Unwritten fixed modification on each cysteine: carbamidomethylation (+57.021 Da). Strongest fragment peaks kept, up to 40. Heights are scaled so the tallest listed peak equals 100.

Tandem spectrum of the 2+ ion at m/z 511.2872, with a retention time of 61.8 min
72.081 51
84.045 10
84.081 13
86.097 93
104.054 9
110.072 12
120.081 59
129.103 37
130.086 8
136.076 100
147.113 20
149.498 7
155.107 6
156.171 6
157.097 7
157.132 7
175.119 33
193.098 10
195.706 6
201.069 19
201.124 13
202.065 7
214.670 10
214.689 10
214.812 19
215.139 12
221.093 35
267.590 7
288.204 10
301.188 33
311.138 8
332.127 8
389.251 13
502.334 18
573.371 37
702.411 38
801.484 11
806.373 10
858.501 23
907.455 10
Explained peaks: 175.119 is y1 +R, 288.204 is y2 +L, 389.251 is y3 +T, 502.334 is y4 +L, 573.371 is y5 +A, 702.411 is y6 +E, 801.484 is y7 +V, 858.501 is y8 +G, 221.093 is b2 +YG, 193.098 is a2, 129.103 is int(GV-CO), 157.097 is int(GV), 215.139 is int(LT), 72.081 is immonium V, 84.045 is immonium E-H2O, 86.097 is immonium L/I, 136.076 is immonium Y
Peptide matches:
1) YGVEALTLR	99%
Modified residues: none | Bonds covered: 8 of 8 | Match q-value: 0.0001 | From protein: GPI-anchor transamidase component GPAA1 (Gpaa1, Q9WTK3) | Location: 312-320 | Taxon: Mus musculus | Neutral mass: 1020.560 Da | Residues the ladder does not order: none

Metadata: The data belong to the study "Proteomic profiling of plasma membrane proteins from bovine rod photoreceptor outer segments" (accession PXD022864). Organisms in this study: Bos taurus and Mus musculus. Recorded for this sample: material: retina serial section; section number: 6. Peptides were generated by digestion with trypsin. The measurements used Q Exactive HF as the mass spectrometer and HCD for fragmentation.